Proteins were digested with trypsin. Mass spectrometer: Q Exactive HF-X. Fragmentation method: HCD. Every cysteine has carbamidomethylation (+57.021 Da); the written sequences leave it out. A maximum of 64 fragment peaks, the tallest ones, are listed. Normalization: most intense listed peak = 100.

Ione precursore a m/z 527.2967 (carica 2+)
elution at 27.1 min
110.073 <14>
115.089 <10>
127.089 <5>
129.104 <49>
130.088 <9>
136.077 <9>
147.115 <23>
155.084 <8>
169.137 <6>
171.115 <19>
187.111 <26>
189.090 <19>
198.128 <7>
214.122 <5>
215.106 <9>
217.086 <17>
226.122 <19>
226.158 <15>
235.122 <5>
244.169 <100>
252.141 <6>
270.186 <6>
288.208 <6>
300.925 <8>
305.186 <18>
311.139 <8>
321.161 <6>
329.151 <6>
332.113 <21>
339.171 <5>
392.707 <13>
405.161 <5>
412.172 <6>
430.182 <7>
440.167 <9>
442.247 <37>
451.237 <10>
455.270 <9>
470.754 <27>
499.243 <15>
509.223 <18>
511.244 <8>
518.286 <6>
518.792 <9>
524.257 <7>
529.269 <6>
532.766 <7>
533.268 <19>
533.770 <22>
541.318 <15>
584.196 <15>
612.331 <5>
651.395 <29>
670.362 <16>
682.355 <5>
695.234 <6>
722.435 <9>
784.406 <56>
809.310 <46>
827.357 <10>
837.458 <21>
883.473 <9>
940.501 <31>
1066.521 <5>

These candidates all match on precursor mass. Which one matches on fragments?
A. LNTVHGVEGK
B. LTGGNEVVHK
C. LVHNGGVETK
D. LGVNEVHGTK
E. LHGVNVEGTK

D fits best. Matching b and y ions: 3 for A, 3 for B, 3 for C, 12 for D and 4 for E.

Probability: 0.99
Peaks accounted for: 110.073 immonium H, 129.104 y1-H2O, 130.088 y1-NH3, 147.115 y1, 171.115 b2, 270.186 b3, 305.186 y3, 392.707 y7^2, 442.247 y4, 470.754 y9^2, 518.286 precursor-H2O^2, 541.318 y5, 670.362 y6, 784.406 y7, 883.473 y8, 940.501 y9